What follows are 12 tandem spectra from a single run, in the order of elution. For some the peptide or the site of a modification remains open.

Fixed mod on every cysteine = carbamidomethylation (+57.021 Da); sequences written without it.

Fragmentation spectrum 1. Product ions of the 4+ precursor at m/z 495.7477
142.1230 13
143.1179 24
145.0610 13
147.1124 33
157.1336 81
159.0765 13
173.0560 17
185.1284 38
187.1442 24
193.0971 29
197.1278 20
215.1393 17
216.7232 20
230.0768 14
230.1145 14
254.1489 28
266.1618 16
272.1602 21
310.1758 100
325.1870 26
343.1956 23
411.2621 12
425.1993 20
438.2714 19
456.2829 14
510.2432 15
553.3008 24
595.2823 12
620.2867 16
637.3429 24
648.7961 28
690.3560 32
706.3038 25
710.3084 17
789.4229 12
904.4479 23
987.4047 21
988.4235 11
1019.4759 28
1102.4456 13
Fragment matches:
147.1124  y1
310.1758  y2
425.1993  y3
553.3008  y4
690.3560  y5
789.4229  y6
904.4479  y7
1019.4759  y8
510.2432  y8++
620.2867  y10++
648.7961  y11++
706.3038  y12++
185.1284  b2
456.2829  b5
438.2714  b5-H2O
157.1336  a2
145.0610  int N(deam)G-CO
159.0765  int TG
173.0560  int N(deam)G
187.1442  int LT-CO
197.1278  int LT-H2O
215.1393  int LT
230.0768  int N(deam)GG
254.1489  int LTG-H2O
266.1618  int HK
272.1602  int LTG
Sequence: ALLTGLN(deam)GGYDDVHKDYK (confidence 0.98)

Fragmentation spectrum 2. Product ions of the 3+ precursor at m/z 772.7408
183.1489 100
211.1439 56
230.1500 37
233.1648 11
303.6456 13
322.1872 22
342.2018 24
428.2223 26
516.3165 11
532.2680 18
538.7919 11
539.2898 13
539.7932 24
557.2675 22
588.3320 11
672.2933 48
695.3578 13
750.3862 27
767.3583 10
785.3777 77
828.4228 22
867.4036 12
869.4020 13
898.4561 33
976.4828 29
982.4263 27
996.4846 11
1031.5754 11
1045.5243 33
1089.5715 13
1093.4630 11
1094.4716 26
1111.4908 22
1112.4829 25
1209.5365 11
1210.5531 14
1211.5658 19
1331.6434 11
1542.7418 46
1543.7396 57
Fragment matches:
428.2223  y4
557.2675  y5
672.2933  y6
785.3777  y7
898.4561  y8
1045.5243  y9
1542.7418  y14
996.4846  y18++
211.1439  b2
767.3583  y7-H2O
183.1489  a2
230.1500  int TK
342.2018  int IID
1543.7396  y14 isotope
Sequence: LPIGYTKPDSPTFIIDESGHK at M+1 (confidence 0.90)

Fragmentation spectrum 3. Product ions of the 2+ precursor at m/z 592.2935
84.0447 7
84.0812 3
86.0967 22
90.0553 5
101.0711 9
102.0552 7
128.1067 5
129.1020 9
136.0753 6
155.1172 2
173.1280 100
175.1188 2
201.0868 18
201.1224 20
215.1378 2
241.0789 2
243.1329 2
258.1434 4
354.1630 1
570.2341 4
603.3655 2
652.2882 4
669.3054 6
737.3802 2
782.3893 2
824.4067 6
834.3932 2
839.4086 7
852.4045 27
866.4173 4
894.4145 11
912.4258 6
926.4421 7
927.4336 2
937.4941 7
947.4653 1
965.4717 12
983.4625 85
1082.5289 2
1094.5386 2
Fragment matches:
90.0553  y1
241.0789  y2
354.1630  y3
570.2341  y5
669.3054  y6
782.3893  y7
839.4086  y8
926.4421  y9
983.4625  y10
1082.5289  y11
201.1224  b2
258.1434  b3
1094.5386  b11
173.1280  a2
215.1378  int EI-CO
243.1329  int EI
84.0447  immonium E-H2O
86.0967  immonium L/I
102.0552  immonium E
Sequence: TVGSGIVSEIEA plus a sodium ion in place of a proton (+21.982 Da), site not determined (confidence 0.90)

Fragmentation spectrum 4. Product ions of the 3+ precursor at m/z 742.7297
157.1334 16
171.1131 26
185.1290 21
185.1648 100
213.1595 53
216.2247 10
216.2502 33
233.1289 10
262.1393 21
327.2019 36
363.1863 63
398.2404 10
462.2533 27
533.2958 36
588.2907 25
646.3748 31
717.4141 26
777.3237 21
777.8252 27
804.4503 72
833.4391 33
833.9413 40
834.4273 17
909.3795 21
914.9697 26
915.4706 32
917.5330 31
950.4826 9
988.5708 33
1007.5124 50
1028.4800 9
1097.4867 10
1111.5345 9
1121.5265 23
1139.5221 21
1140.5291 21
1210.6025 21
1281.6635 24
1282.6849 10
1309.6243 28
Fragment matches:
262.1393  y2
363.1863  y3
462.2533  y4
533.2958  y5
646.3748  y6
717.4141  y7
804.4503  y8
917.5330  y9
988.5708  y10
833.4391  y17++
914.9697  y18++
950.4826  y19++
1007.5124  y20++
213.1595  b2
327.2019  b3
398.2404  b4
1139.5221  b11
1309.6243  b13
1121.5265  b11-H2O
185.1648  a2
1111.5345  a11
157.1334  int AL-CO
171.1131  int VA
185.1290  int AL
833.9413  y17++ isotope
915.4706  y18++ isotope
1140.5291  b11 isotope
Sequence: IVNAYGPTEATVALSALAVTDK and a sodium ion in place of a proton (+21.982 Da), position not fixed by the fragments (confidence 0.90)

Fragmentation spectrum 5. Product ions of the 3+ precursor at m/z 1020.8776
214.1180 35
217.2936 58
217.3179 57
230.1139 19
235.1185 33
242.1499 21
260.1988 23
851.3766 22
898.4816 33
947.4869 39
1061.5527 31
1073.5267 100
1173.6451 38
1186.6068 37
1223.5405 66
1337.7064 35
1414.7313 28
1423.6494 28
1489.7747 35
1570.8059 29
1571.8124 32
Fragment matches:
260.1988  y2
947.4869  y8
1173.6451  y10
1570.8059  y13
1489.7747  b14
242.1499  int GIA
1571.8124  y13 isotope
Sequence: KLSFDDVVDKTGIAPHYILAMELDQLK at M+1 (confidence 0.60)

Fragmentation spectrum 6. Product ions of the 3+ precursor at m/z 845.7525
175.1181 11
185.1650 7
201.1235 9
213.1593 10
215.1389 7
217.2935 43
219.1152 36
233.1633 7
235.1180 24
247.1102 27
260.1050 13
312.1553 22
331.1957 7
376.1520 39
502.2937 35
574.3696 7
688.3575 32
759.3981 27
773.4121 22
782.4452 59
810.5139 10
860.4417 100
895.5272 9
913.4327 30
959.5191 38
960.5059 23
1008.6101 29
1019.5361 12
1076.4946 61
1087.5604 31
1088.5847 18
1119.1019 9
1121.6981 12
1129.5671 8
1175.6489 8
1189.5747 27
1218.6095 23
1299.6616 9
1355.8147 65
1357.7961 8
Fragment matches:
175.1181  y1
502.2937  y4
688.3575  y6
759.3981  y7
860.4417  y8
959.5191  y9
1087.5604  y10
1218.6095  y11
913.4327  b8
1076.4946  b9
1189.5747  b10
233.1633  a2
201.1235  int VT
260.1050  int QM
Sequence: FLASHELDYIQMQVTAADE(me)ALR (confidence 0.85)

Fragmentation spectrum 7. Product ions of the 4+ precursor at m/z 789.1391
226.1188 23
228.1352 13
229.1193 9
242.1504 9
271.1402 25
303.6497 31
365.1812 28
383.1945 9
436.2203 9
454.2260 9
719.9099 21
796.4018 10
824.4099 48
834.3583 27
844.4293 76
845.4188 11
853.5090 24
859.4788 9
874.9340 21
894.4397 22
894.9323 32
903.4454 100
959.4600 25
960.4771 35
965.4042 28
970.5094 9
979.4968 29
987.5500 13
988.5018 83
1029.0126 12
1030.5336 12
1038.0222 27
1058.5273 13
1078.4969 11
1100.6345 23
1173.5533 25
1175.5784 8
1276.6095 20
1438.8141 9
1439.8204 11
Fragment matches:
824.4099  y14++
874.9340  y15++
903.4454  y16++
988.5018  y18++
1038.0222  y19++
271.1402  b3
834.3583  b8
965.4042  b9
1078.4969  b10
894.4397  y16-H2O++
894.9323  y16-NH3++
979.4968  y18-H2O++
228.1352  int GLG
229.1193  int VE
Sequence: AAQYVEDGMIVGLGTGSTAYYFVEEIGRR at M+1 (confidence 0.90)

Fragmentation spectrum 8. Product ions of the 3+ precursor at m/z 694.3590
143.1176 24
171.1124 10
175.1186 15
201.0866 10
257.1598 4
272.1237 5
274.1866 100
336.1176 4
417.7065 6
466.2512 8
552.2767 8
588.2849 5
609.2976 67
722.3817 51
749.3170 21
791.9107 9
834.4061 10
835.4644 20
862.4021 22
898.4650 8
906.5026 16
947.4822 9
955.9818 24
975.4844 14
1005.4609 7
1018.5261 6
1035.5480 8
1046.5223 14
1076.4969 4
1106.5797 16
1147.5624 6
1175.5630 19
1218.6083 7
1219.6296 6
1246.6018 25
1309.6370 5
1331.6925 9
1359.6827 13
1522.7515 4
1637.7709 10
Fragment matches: -
Sequence: no peptide assigned

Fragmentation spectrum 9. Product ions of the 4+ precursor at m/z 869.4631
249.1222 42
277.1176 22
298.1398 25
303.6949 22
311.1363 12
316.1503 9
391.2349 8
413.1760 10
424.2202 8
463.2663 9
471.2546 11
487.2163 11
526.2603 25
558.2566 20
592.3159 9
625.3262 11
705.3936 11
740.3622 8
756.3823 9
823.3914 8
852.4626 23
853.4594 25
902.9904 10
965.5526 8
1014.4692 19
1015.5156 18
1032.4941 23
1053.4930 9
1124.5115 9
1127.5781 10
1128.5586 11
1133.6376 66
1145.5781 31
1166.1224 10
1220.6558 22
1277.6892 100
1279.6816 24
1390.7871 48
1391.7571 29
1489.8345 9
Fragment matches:
463.2663  y4
592.3159  y5
705.3936  y6
852.4626  y7
965.5526  y8
1133.6376  y10
1220.6558  y11
1277.6892  y12
1390.7871  y13
1489.8345  y14
853.4594  y16++
902.9904  y17++
1279.6816  y24++
277.1176  b2
1032.4941  b9
1145.5781  b10
1391.7571  y26-H2O++
487.2163  b4-H2O
558.2566  b5-H2O
1014.4692  b9-H2O
1127.5781  b10-H2O
1128.5586  b10-NH3
249.1222  a2
298.1398  int VDT-H2O
316.1503  int VDT
413.1760  int PSNN
471.2546  int KNN(deam)I
526.2603  int PSNNL
625.3262  int PSNNLV
Sequence: EFIDAVKNN(deam)IPSNNLVDTVIGSPALFLEGMKK (confidence 0.60); or EFIDAVKN(deam)NIPSNNLVDTVIGSPALFLEGMKK (confidence 0.35)
The site of the modification is ambiguous.

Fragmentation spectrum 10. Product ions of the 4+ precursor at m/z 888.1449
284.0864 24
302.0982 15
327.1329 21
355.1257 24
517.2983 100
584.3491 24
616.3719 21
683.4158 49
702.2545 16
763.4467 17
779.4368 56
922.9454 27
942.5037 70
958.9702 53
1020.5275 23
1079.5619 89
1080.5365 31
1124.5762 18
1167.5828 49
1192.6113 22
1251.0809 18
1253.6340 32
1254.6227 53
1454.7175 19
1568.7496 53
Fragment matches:
616.3719  y5
779.4368  y6
942.5037  y7
1079.5619  y8
1568.7496  y12
922.9454  y14++
1251.0809  y20++
302.0982  b3
702.2545  b7
284.0864  b3-H2O
355.1257  b4-H2O
327.1329  int YY
Sequence: EGDAVDDEFAPN(deam)MNQAYIDCTLHYYQSLLR (confidence 0.20); or EGDAVDDEFAPNMN(deam)QAYIDCTLHYYQSLLR (confidence 0.15); or EGDAVDDEFAPNMNQ(deam)AYIDCTLHYYQSLLR (confidence 0.05)
The site of the modification is ambiguous.

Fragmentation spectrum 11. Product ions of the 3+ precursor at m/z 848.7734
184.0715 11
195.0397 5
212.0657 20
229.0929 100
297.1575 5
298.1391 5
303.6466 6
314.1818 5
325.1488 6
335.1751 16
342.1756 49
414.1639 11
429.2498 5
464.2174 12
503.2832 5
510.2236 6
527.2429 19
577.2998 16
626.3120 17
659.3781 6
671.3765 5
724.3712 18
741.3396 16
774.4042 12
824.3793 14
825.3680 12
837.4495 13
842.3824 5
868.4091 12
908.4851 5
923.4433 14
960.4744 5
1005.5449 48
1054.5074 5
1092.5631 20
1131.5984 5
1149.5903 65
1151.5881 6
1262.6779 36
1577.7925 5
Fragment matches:
335.1751  y3
464.2174  y4
577.2998  y5
724.3712  y6
837.4495  y7
908.4851  y8
1005.5449  y9
503.2832  y9++
1092.5631  y10
1149.5903  y11
1262.6779  y12
229.0929  b2
342.1756  b3
868.4091  b8
1131.5984  y11-H2O
212.0657  b2-NH3
325.1488  b3-NH3
314.1818  a3
414.1639  int PSN(deam)N
429.2498  int PALF
527.2429  int PSN(deam)NL
626.3120  int PSN(deam)NLV
671.3765  int PALFLE
Sequence: NNIPSN(deam)NLVDTVIGSPALFLEGMK (confidence 0.50); or NNIPSNN(deam)LVDTVIGSPALFLEGMK (confidence 0.40)
The site of the modification is ambiguous.

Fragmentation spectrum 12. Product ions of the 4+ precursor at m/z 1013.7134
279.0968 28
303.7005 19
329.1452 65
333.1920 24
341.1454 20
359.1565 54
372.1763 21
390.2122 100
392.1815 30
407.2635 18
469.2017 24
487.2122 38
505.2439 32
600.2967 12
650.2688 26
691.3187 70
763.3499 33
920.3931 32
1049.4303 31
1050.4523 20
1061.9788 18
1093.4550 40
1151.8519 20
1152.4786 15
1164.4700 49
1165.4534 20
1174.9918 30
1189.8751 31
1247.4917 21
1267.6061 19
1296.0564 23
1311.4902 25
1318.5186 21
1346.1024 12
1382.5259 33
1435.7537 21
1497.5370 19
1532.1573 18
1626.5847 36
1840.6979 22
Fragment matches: -
Sequence: unknown

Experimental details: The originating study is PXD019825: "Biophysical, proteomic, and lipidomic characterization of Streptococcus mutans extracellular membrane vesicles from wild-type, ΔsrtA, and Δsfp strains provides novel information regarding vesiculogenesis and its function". The sample derives from Streptococcus mutans serotype C. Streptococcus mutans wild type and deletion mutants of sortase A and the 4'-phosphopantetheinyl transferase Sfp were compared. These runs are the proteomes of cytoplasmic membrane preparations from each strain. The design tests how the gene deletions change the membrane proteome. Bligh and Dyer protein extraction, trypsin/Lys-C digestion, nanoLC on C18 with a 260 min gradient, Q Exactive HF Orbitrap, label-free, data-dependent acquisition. Recorded for this sample: material: cytoplasmic membrane; medium: Terleckyj defined medium; genotype: srtA deletion. Peptides were produced with trypsin as the protease. For these measurements the instrument was Q Exactive HF.